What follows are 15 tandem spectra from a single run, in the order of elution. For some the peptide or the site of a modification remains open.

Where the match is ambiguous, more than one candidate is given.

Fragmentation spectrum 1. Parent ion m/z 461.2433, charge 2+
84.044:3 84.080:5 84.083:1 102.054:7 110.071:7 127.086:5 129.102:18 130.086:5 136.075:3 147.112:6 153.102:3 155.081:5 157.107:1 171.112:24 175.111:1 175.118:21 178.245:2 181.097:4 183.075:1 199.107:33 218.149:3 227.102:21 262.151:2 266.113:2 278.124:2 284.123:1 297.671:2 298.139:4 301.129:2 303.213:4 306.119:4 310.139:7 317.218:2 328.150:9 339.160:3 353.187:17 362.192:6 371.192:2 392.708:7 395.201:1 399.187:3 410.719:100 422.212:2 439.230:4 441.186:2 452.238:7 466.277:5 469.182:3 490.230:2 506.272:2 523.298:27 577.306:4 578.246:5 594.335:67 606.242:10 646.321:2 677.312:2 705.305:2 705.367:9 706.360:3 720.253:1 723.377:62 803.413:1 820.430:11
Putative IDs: {"TPEAGYKR": 0.99}
Error: +0.5 ppm | Bond coverage: 7 of 7
Annotation: {"175.118": "y1", "303.213": "y2", "466.277": "y3", "523.298": "y4", "262.151": "y4++", "594.335": "y5", "297.671": "y5++", "723.377": "y6", "362.192": "y6++", "820.430": "y7", "410.719": "y7++", "199.107": "b2", "328.150": "b3", "399.187": "b4", "157.107": "y1-H2O", "506.272": "y4-NH3", "577.306": "y5-NH3", "705.367": "y6-H2O", "353.187": "y6-H2O++", "181.097": "b2-H2O", "310.139": "b3-H2O", "171.112": "a2", "371.192": "a4", "452.238": "precursor-H2O++", "227.102": "PE internal", "298.139": "PEA internal", "646.321": "PEAGYK internal", "84.044": "immonium E-H2O", "84.080": "immonium K-NH3", "102.054": "immonium E", "136.075": "immonium Y"}

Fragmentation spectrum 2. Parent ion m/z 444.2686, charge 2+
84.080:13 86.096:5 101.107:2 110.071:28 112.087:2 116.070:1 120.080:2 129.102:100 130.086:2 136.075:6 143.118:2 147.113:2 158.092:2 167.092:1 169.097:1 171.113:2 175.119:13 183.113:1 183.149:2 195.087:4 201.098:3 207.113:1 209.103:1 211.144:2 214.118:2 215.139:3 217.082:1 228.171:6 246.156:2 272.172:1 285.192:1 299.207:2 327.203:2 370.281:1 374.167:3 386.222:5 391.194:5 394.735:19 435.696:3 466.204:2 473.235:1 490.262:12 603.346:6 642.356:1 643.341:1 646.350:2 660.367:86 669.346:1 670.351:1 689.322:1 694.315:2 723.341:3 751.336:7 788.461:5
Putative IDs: {"VKGIVSER": 0.99}
Error: -1.1 ppm | Bond coverage: 6 of 7
Annotation: {"175.119": "y1", "391.194": "y3", "490.262": "y4", "603.346": "y5", "660.367": "y6", "788.461": "y7", "394.735": "y7++", "228.171": "b2", "285.192": "b3", "158.092": "y1-NH3", "374.167": "y3-NH3", "473.235": "y4-NH3", "642.356": "y6-H2O", "643.341": "y6-NH3", "386.222": "y7-NH3++", "211.144": "b2-NH3", "143.118": "GI-CO internal", "171.113": "GI internal", "217.082": "SE internal", "299.207": "KGI internal", "84.080": "immonium K-NH3", "86.096": "immonium L/I", "101.107": "immonium K", "112.087": "immonium R-NH3"}

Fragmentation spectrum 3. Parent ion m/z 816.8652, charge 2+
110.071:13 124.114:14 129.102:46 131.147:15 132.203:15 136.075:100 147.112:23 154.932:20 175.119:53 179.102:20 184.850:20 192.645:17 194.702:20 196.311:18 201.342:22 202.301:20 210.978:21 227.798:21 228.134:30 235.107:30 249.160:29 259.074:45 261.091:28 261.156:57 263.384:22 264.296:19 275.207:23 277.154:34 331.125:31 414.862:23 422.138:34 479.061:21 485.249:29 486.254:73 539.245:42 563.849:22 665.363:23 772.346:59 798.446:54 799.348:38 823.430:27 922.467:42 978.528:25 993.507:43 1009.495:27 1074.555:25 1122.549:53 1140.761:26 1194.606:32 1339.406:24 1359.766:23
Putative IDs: {"EM(+15.99)YAEADAATMSAKK": 0.90}
Error: -0.8 ppm | Bond coverage: 6 of 14
Annotation: {"147.112": "y1", "275.207": "y2", "665.363": "y6", "922.467": "y9", "993.507": "y10", "1122.549": "y11", "129.102": "y1-H2O", "259.074": "b2-H2O", "422.138": "b3-H2O", "136.075": "immonium Y"}

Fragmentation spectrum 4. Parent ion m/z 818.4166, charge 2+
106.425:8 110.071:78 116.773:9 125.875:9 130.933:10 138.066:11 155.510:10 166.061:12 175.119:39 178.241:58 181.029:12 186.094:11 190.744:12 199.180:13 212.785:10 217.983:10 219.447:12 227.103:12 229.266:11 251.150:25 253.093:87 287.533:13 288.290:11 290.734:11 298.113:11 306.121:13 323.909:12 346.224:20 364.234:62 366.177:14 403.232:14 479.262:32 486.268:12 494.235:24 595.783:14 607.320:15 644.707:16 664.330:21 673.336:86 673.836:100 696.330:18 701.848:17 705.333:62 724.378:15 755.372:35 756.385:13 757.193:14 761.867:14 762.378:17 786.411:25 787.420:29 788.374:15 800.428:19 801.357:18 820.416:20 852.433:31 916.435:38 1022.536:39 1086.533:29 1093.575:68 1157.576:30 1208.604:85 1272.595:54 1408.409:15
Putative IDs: {"ILHDAGIQTHM(+15.99)LDR": 0.99}
Error: -0.8 ppm | Bond coverage: 10 of 13
Annotation: {"175.119": "y1", "403.232": "y3", "788.374": "y6", "916.435": "y7", "1086.533": "y9", "1157.576": "y10", "1272.595": "y11", "705.333": "y12++", "761.867": "y13++", "364.234": "b3", "479.262": "b4", "607.320": "b6", "486.268": "y4-CH4SO", "724.378": "y6-CH4SO", "852.433": "y7-CH4SO", "1022.536": "y9-CH4SO", "1093.575": "y10-CH4SO", "1208.604": "y11-CH4SO", "673.336": "y12-CH4SO++", "696.330": "y12-H2O++", "346.224": "b3-H2O", "199.180": "a2", "366.177": "LHD internal", "110.071": "immonium H", "673.836": "y12-CH4SO++ M+1"}

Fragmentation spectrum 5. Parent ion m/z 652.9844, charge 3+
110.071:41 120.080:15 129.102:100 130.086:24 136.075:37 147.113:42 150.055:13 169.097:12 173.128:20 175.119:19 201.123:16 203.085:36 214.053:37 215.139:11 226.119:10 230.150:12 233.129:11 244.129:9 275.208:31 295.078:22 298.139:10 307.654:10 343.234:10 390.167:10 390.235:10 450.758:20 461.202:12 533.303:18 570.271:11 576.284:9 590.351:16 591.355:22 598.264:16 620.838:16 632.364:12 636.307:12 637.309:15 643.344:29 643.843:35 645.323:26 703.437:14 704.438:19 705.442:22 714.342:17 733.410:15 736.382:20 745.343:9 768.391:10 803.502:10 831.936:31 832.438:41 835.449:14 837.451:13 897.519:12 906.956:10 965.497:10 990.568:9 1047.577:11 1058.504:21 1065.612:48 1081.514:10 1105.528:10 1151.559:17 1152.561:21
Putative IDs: {"M(+15.99)M(+15.99)PAEYHPAFFQTVKK": 0.90}
Error: +2.0 ppm | Bond coverage: 5 of 15
Annotation: {"147.113": "y1", "275.208": "y2", "897.519": "y7", "1065.612": "y9", "533.303": "y9++", "831.936": "y14++", "295.078": "b2", "129.102": "y1-H2O", "130.086": "y1-NH3", "298.139": "PAE internal", "461.202": "PAEY internal", "598.264": "PAEYH internal", "110.071": "immonium H", "120.080": "immonium F", "136.075": "immonium Y", "832.438": "y14++ M+1"}

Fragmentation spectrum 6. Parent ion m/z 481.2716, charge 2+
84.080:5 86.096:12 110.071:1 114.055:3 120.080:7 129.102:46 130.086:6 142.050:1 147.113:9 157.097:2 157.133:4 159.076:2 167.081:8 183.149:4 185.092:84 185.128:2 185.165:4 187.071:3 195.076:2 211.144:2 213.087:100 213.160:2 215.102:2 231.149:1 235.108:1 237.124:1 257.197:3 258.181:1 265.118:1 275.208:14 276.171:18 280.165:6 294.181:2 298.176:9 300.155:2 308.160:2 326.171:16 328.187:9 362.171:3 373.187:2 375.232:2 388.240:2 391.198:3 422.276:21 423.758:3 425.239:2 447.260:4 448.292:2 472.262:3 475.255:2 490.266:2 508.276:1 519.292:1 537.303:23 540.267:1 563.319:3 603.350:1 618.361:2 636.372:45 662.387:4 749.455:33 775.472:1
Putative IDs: {"(-17.03)-QTLAAYLAK": 0.75, "another sequence or form": 0.25}
Annotation: {"147.113": "y1", "636.372": "y6", "749.455": "y7", "375.232": "y7++", "213.087": "b2", "326.171": "b3", "129.102": "y1-H2O", "130.086": "y1-NH3", "195.076": "b2-H2O", "308.160": "b3-H2O", "185.092": "a2", "298.176": "a3", "472.262": "precursor-H2O++", "157.133": "LA-CO internal", "185.128": "LA internal", "235.108": "AY internal", "84.080": "immonium K-NH3", "86.096": "immonium L/I"}

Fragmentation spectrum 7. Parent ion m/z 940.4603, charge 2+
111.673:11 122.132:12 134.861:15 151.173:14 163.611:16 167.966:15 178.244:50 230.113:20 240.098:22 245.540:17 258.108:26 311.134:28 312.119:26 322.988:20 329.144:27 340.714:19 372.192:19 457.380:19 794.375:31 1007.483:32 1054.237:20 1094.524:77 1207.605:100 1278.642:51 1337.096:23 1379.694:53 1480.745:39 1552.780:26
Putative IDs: {"QEAATTALSNVEAQYQR": 0.99}
Error: -0.6 ppm | Bond coverage: 9 of 16
Annotation: {"794.375": "y6", "1007.483": "y8", "1094.524": "y9", "1207.605": "y10", "1278.642": "y11", "1379.694": "y12", "1480.745": "y13", "258.108": "b2", "329.144": "b3", "240.098": "b2-H2O", "311.134": "b3-H2O", "312.119": "b3-NH3", "230.113": "a2"}

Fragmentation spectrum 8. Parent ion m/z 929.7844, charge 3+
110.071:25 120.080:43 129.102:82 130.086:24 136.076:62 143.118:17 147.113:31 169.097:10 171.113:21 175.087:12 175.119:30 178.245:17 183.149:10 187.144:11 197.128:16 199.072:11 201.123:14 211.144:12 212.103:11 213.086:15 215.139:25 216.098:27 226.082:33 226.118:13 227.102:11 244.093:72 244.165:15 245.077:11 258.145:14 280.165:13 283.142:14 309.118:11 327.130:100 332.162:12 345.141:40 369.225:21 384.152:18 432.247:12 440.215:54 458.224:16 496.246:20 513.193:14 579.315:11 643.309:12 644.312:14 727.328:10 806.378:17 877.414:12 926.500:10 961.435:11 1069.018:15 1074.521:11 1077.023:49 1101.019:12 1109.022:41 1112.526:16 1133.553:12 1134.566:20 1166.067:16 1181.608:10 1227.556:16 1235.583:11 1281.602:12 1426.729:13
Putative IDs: {"NETIIPDGNETLKQEDLAYFM(+15.99)TTK": 0.90}
Error: -0.2 ppm | Bond coverage: 9 of 23
Annotation: {"147.113": "y1", "496.246": "y4", "643.309": "y5", "806.378": "y6", "877.414": "y7", "1109.022": "y19++", "244.093": "b2", "345.141": "b3", "458.224": "b4", "129.102": "y1-H2O", "130.086": "y1-NH3", "432.247": "y4-CH4SO", "579.315": "y5-CH4SO", "926.500": "y8-CH4SO", "1426.729": "y12-CH4SO", "1077.023": "y19-CH4SO++", "226.082": "b2-H2O", "327.130": "b3-H2O", "440.215": "b4-H2O", "216.098": "a2", "183.149": "IP-CO internal", "187.144": "TI-CO internal", "197.128": "TI-H2O internal", "211.144": "IP internal", "213.086": "PD internal", "215.139": "TI internal", "245.077": "ED internal", "384.152": "PDGN internal", "513.193": "PDGNE internal", "120.080": "immonium F", "136.076": "immonium Y"}

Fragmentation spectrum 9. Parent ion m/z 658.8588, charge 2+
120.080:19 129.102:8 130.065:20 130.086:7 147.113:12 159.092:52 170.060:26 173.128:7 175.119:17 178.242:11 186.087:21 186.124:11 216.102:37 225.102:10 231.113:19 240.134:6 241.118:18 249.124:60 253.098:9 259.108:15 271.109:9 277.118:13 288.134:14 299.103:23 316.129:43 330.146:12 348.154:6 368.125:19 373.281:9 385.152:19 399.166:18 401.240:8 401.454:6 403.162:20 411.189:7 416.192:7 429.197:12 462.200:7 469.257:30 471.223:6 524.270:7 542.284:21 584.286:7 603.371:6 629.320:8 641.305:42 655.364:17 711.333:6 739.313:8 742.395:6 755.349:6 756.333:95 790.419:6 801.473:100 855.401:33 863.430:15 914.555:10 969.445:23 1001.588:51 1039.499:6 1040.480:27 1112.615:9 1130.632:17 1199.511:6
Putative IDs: {"WESLPTTELLK": 0.99}
Error: +0.5 ppm | Bond coverage: 7 of 10
Annotation: {"147.113": "y1", "373.281": "y3", "603.371": "y5", "801.473": "y7", "401.240": "y7++", "914.555": "y8", "1001.588": "y9", "1130.632": "y10", "316.129": "b2", "403.162": "b3", "129.102": "y1-H2O", "130.086": "y1-NH3", "1112.615": "y10-H2O", "385.152": "b3-H2O", "288.134": "a2", "429.197": "PTTE internal", "542.284": "PTTEL internal", "655.364": "PTTELL internal", "159.092": "immonium W"}

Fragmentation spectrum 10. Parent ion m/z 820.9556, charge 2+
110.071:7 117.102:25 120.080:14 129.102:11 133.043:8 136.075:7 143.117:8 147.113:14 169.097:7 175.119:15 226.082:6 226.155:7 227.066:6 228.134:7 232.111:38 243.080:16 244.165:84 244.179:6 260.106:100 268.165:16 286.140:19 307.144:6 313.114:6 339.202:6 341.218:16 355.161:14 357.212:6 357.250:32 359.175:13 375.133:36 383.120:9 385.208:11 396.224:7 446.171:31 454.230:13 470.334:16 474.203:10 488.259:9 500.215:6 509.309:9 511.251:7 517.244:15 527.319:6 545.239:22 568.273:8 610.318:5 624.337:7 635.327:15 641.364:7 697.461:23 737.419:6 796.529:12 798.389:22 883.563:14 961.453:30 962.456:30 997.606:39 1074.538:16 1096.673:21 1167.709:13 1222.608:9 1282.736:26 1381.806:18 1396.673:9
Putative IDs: {"VC(+57.02)VDAVNSVGGIILPK": 0.99}
Error: -0.0 ppm | Bond coverage: 12 of 15
Annotation: {"147.113": "y1", "244.165": "y2", "357.250": "y3", "470.334": "y4", "697.461": "y7", "796.529": "y8", "883.563": "y9", "997.606": "y10", "1096.673": "y11", "1167.709": "y12", "1282.736": "y13", "1381.806": "y14", "260.106": "b2", "359.175": "b3", "474.203": "b4", "545.239": "b5", "129.102": "y1-H2O", "226.155": "y2-H2O", "232.111": "a2", "517.244": "a5", "228.134": "GGI internal", "286.140": "VDA internal", "341.218": "GGII internal", "375.133": "C(+57.02)VD internal", "385.208": "VDAV internal", "446.171": "C(+57.02)VDA internal", "133.043": "immonium C(cam)"}
Likely co-fragmented peptide: QDSSFLYYFGQQR, 2+, precursor 819.88. Ions: y1 175.119, y4 488.259, y5 635.327, y6 798.389, y7 961.453, y8 1074.538

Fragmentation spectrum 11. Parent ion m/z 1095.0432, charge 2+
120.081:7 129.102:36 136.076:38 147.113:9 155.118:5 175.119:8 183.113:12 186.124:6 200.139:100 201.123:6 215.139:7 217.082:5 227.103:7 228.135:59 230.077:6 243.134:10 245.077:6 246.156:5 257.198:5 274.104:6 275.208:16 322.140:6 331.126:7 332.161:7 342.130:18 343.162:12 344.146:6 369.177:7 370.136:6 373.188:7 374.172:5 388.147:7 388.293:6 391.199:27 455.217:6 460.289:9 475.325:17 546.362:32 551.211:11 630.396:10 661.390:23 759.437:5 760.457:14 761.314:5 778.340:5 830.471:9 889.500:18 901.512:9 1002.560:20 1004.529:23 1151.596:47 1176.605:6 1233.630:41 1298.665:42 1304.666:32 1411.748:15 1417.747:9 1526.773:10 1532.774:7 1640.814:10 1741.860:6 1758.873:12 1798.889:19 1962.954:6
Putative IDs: {"NLYGTNDLFFDEVDASIKK": 0.99}
Error: +1.4 ppm | Bond coverage: 17 of 18
Annotation: {"147.113": "y1", "275.208": "y2", "388.293": "y3", "475.325": "y4", "546.362": "y5", "661.390": "y6", "760.457": "y7", "889.500": "y8", "1004.529": "y9", "1151.596": "y10", "1298.665": "y11", "1411.748": "y12", "1526.773": "y13", "1640.814": "y14", "1741.860": "y15", "1798.889": "y16", "228.135": "b2", "391.199": "b3", "778.340": "b7", "129.102": "y1-H2O", "257.198": "y2-H2O", "373.188": "b3-H2O", "374.172": "b3-NH3", "761.314": "b7-NH3", "200.139": "a2", "183.113": "SI-H2O internal", "201.123": "SI internal", "217.082": "DE-CO internal", "230.077": "ND internal", "245.077": "DE internal", "274.104": "DAS internal", "322.140": "YGT internal", "331.126": "TND internal", "343.162": "NDL internal", "344.146": "DEV internal", "388.147": "GTND internal", "120.081": "immonium F", "136.076": "immonium Y"}

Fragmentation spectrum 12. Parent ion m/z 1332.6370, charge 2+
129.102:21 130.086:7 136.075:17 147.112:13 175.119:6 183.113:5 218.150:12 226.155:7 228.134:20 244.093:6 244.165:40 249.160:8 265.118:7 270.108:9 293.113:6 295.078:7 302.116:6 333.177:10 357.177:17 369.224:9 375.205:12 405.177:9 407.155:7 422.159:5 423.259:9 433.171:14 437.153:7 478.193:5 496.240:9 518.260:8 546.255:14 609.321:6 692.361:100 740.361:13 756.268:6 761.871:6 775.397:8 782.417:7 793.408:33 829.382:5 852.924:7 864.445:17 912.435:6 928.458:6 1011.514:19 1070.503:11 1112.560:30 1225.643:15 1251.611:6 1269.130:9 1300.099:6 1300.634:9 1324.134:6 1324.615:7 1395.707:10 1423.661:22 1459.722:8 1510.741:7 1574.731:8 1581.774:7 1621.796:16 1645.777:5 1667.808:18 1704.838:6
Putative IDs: {"M(+15.99)M(+15.99)AAGFDIKPTQSAIC(+57.02)AVMLYDAK": 0.90}
Error: +4.8 ppm | Bond coverage: 11 of 23
Annotation: {"147.112": "y1", "218.150": "y2", "333.177": "y3", "496.240": "y4", "609.321": "y5", "740.361": "y6", "1070.503": "y9", "1667.808": "y15", "295.078": "b2", "437.153": "b4", "756.268": "b7", "129.102": "y1-H2O", "130.086": "y1-NH3", "1324.615": "y12-NH3", "302.116": "b3-CH4SO", "1300.634": "precursor-CH4SO++", "136.075": "immonium Y"}
Likely co-fragmented peptide: EQC(+57.02)GPALRPIEGDVVTYEEFMPK, 2+, precursor 1333.13. Ions: y2 244.165, y3 375.205, b8 912.435, b11 1251.611, b13 1423.661, b15 1621.796

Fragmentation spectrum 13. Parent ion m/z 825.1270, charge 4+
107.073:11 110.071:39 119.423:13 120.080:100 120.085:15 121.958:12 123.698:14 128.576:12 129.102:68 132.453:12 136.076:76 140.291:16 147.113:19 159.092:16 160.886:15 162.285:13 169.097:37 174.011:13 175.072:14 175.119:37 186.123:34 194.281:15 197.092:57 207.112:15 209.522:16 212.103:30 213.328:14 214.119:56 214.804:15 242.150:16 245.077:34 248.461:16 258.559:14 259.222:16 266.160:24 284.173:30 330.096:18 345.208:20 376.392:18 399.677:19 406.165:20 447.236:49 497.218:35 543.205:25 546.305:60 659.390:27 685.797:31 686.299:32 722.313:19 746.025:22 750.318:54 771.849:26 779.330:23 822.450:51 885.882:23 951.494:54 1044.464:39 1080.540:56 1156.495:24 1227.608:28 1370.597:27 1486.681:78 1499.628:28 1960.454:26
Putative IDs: {"VNPNDTDVHVDYVDEVGDSFEEYIVYHK": 0.90}
Error: +0.1 ppm | Bond coverage: 11 of 27
Annotation: {"147.113": "y1", "284.173": "y2", "447.236": "y3", "546.305": "y4", "659.390": "y5", "822.450": "y6", "951.494": "y7", "1080.540": "y8", "1227.608": "y9", "1486.681": "y12", "771.849": "y26++++", "214.119": "b2", "129.102": "y1-H2O", "266.160": "y2-H2O", "197.092": "b2-NH3", "186.123": "a2", "212.103": "NP internal", "245.077": "DE internal", "543.205": "PNDTD internal", "110.071": "immonium H", "120.080": "immonium F", "136.076": "immonium Y"}

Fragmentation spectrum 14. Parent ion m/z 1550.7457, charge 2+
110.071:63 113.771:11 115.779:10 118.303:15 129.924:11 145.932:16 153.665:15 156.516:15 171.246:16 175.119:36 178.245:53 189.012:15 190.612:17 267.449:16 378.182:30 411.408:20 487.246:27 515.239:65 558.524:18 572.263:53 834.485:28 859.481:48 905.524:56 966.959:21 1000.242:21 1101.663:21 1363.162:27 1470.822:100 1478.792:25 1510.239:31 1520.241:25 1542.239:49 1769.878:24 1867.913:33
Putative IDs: {"FGFYGPNFTTTSAC(+57.02)ASSTNAIATAFNLIR": 0.60, "another sequence or form": 0.40}
Annotation: {"175.119": "y1", "834.485": "y7", "905.524": "y8", "1478.792": "y14", "1867.913": "y18", "515.239": "b4", "1542.239": "precursor-NH3++"}

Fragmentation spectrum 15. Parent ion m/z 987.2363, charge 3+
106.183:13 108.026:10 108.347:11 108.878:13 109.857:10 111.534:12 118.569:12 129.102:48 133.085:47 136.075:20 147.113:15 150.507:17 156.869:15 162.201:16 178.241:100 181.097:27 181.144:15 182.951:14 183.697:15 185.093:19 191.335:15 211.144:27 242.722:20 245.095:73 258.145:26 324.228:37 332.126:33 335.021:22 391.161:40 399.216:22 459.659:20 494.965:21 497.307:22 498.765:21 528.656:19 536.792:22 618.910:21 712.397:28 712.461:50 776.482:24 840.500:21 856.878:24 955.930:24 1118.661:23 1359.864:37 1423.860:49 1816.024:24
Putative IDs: {"M(+15.99)PSPAIIAQALAEVKPALM(+15.99)IAVPLIIEK": 0.60, "another sequence or form": 0.40}
Annotation: {"147.113": "y1", "712.461": "y6", "1423.860": "y13", "776.482": "y14++", "245.095": "b2", "332.126": "b3", "129.102": "y1-H2O", "258.145": "y2-H2O", "1359.864": "y13-CH4SO", "181.097": "b2-CH4SO", "324.228": "PLI internal"}

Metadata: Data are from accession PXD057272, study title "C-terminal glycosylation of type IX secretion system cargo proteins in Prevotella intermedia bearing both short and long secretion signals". Sample species: Prevotella intermedia ATCC 25611 = DSM 20706. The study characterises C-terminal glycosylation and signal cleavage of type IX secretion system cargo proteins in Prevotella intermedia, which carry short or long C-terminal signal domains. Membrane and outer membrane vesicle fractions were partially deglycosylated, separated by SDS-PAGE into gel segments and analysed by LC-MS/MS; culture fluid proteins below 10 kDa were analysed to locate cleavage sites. Sample details: strain: ATCC 25611; medium: brain-heart infusion and tryptic soy broth with hemin, vitamin K and cysteine; time: 24 h growth. The sample was digested using trypsin. Instrument of acquisition: Orbitrap Fusion Lumos.